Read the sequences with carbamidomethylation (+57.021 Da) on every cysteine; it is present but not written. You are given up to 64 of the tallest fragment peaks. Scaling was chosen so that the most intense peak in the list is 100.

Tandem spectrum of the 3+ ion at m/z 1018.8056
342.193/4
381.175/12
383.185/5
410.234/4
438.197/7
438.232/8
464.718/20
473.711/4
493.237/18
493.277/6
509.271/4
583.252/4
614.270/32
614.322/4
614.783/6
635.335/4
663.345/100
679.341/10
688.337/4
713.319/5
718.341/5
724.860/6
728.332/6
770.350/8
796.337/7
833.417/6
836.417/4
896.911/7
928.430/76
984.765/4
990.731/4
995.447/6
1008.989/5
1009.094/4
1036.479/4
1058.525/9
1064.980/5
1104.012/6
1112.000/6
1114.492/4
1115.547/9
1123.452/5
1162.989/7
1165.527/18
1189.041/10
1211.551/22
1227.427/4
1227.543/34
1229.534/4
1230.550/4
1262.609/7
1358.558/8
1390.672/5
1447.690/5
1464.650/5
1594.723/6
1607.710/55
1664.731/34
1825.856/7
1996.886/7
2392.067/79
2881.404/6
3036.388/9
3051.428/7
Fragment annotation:
y_10 928.430
y_10²⁺ 464.718
y_12 +GE 1114.492
y_13 +P[Oxidation] 1227.543
y_13²⁺ 614.270
y_17 1607.710
y_18 +G 1664.731
y_21 +GFQ 1996.886
y_25 2392.067
b_5 438.232
b_8 +PGA 663.345
b_10 +P[Oxidation]G 833.417
b_12 +PQ 1058.525
b_13 +G 1115.547
b_14 +F 1262.609
b_15 +Q 1390.672
b_16 +G 1447.690
internal-PPGE 381.175
internal-P[Oxidation]GPPGA 493.237
Interpretation: GLP[Oxidation]GPPGAP[Oxidation]GPQGFQGPPGEP[Oxidation]GEP[Oxidation]GGSGPMGPR, probability 30% / something unlisted, probability 70%
Neutral mass: 3053.395 Da

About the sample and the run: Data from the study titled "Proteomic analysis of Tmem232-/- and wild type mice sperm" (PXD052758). Species: Mus musculus. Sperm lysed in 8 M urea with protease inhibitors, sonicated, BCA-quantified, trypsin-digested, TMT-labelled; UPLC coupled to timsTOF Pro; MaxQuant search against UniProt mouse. The sample: material: sperm from caudal epididymis; time: 8 weeks old; multiplexed genotypes: Tmem232 knockout and wild type. Cleavage enzyme: trypsin. The experiment used timsTOF Pro as its mass spectrometer. Where isotope peaks gave a fragment's charge, it was converted to its singly charged m/z.